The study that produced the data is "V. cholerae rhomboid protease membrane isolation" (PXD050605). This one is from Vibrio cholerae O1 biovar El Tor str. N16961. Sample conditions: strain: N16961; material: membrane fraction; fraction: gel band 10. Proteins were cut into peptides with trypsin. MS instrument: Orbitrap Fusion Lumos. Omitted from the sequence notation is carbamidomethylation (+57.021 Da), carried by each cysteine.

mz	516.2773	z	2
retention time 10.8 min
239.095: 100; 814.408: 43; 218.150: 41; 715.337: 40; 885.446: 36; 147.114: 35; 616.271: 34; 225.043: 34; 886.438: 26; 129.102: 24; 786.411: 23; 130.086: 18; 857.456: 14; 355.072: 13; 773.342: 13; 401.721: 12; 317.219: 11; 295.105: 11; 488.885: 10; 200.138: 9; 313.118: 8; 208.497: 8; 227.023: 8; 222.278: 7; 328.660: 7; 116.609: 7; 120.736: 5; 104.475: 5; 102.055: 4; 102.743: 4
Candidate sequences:
  TRDNEVVAK (firm, 99%)
Mods: none; Molecular formula: C42H74N14O16; Monoisotopic mass: 1030.5407 Da; Error: -0.7 ppm; Intensity explained: 54%; Cleavages seen: 4 of 8; Species: Vibrio cholerae; Neutral mass: 1030.540 Da
Annotation: 147.114 -> y1, 218.150 -> y2, 317.219 -> y3, 616.271 -> b5, 715.337 -> b6, 814.408 -> b7, 885.446 -> b8, 129.102 -> y1-H2O, 130.086 -> y1-NH3, 200.138 -> y2-H2O, 786.411 -> a7, 857.456 -> a8, 102.055 -> Imm-E